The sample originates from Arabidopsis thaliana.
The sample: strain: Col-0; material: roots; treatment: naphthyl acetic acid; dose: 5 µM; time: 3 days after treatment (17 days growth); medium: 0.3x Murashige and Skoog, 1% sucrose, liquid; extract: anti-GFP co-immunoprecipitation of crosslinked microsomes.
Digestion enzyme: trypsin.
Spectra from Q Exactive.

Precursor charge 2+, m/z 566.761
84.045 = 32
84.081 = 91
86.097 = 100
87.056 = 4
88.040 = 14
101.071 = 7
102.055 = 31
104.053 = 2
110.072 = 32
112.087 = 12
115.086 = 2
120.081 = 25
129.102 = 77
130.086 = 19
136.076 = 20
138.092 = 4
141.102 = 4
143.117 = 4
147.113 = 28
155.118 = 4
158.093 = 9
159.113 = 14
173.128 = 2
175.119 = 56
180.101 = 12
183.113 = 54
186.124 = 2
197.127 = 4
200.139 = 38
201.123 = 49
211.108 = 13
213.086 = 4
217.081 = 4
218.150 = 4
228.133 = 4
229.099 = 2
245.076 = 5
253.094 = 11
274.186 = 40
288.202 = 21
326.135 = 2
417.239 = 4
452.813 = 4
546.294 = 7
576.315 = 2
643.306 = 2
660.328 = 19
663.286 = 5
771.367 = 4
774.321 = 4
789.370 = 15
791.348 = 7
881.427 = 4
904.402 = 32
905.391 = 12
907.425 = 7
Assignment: EVDENEELR
Reliability: 0.99
Other candidates: none
Modified residues: none
Chemical formula: C45H73N13O21
Explained intensity: 43%
Residues whose order the peaks leave open: E1-V2
Annotation: Imm-E-H2O at 84.05, Imm-L/I at 86.10, Imm-N at 87.06, Imm-D at 88.04, a(1) at 102.06, Imm-R-NH3 at 112.09, y(1)-NH3 at 158.09, y(1) at 175.12, a(2) at 201.12, b(2)-H2O at 211.11, y(2) at 288.20, b(3)-H2O at 326.14, y(3) at 417.24, y(4) at 546.29, y(5)-NH3 at 643.31, y(5) at 660.33, y(6)-H2O at 771.37, y(6) at 789.37, y(7) at 904.40